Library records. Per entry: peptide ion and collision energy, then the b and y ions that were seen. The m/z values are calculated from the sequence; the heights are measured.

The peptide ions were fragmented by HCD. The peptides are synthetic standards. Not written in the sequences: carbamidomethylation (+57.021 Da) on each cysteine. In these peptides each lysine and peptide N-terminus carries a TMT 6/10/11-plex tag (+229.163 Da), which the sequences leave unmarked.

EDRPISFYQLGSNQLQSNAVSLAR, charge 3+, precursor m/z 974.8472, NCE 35
1848.956 = 3 y17
1736.880 = 4 b13
1685.893 = 5 y16
1622.838 = 4 b12
1557.834 = 15 y15
1535.806 = 5 b11
1478.784 = 6 b10
1444.750 = 42 y14
1387.729 = 16 y13
1374.711 = 6 b23^2
1365.700 = 21 b9
1300.697 = 15 y12
1282.664 = 4 y23^2
1237.641 = 23 b8
1225.151 = 4 y22^2
1186.654 = 20 y11
1074.578 = 15 b7
1058.595 = 65 y10
1053.545 = 6 b16^2
998.516 = 5 y18^2
989.515 = 12 b15^2
945.511 = 91 y9
932.973 = 26 b14^2
927.510 = 17 b6
924.982 = 10 y17^2
868.944 = 31 b13^2
840.478 = 5 b5
817.453 = 86 y8
811.922 = 14 b12^2
768.406 = 32 b11^2
739.896 = 27 b10^2
730.421 = 26 y7
727.394 = 2 b4
683.354 = 100 b9^2
630.341 = 18 b3
619.324 = 33 b8^2
616.378 = 28 y6
545.341 = 22 y5
537.793 = 20 b7^2
474.240 = 45 b2
473.259 = 2 y9^2
464.258 = 14 b6^2
446.272 = 41 y4
420.742 = 3 b5^2
359.213 = 14 b1
315.674 = 8 b3^2
246.156 = 16 y2
175.119 = 59 y1

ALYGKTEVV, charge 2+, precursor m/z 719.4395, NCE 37
1137.672 = 13 y8
1024.588 = 17 y7
861.524 = 19 y6
804.503 = 5 y5
660.900 = 31 b8^2
634.376 = 9 b4
611.366 = 100 b7^2
577.355 = 20 b3
546.845 = 16 b6^2
496.321 = 15 b5^2
414.291 = 43 b2
346.197 = 2 y3
301.207 = 59 b1
217.155 = 2 y2

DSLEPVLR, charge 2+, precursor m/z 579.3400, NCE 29
983.561 = 19 b7
870.477 = 34 b6
813.483 = 26 y7
771.409 = 7 b5
726.451 = 5 y6
674.356 = 100 b4
613.367 = 4 y5
545.313 = 15 b3
484.324 = 78 y4
432.229 = 9 b2
345.197 = 27 b1
288.203 = 3 y2
175.119 = 61 y1

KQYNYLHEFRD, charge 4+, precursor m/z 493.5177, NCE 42
992.593 = 2 b4
816.400 = 3 y6
715.487 = 1 b2
703.316 = 20 y5
634.874 = 2 b6^2
587.428 = 3 b1
578.332 = 13 b5^2
566.257 = 22 y4
496.800 = 100 b4^2
439.779 = 37 b3^2
437.214 = 23 y3
358.247 = 35 b2^2
352.162 = 9 y5^2
294.218 = 11 b1^2
290.146 = 3 y2

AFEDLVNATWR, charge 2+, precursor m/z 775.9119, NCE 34
1376.705 = 8 b10
1250.616 = 30 y10
1190.625 = 15 b9
1103.548 = 17 y9
1089.578 = 15 b8
1018.541 = 15 b7
974.505 = 22 y8
904.498 = 33 b6
859.478 = 78 y7
805.429 = 49 b5
746.394 = 12 y6
692.345 = 100 b4
647.326 = 13 y5
577.318 = 23 b3
533.283 = 9 y4
462.246 = 7 y3
448.276 = 24 b2
361.198 = 12 y2
301.207 = 63 b1
175.119 = 50 y1

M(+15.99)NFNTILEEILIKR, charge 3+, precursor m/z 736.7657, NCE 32
1337.661 = 13 b9
1242.798 = 26 y8
1208.618 = 11 b8
1129.714 = 26 y7
1079.576 = 10 b7
1017.589 = 43 b13^2
1000.672 = 16 y6
966.492 = 31 b6
916.546 = 71 y13^2
871.629 = 16 y5
859.524 = 21 y12^2
853.408 = 34 b5
785.990 = 20 y11^2
758.545 = 33 y4
752.360 = 13 b4
728.969 = 16 y10^2
678.445 = 18 y9^2
645.461 = 20 y3
638.317 = 8 b3
621.903 = 26 y8^2
565.361 = 18 y7^2
532.377 = 13 y2
500.839 = 82 y6^2
491.249 = 11 b2
436.318 = 100 y5^2
379.776 = 8 y4^2
377.206 = 18 b1
323.234 = 8 y3^2
266.692 = 3 y2^2
175.119 = 66 y1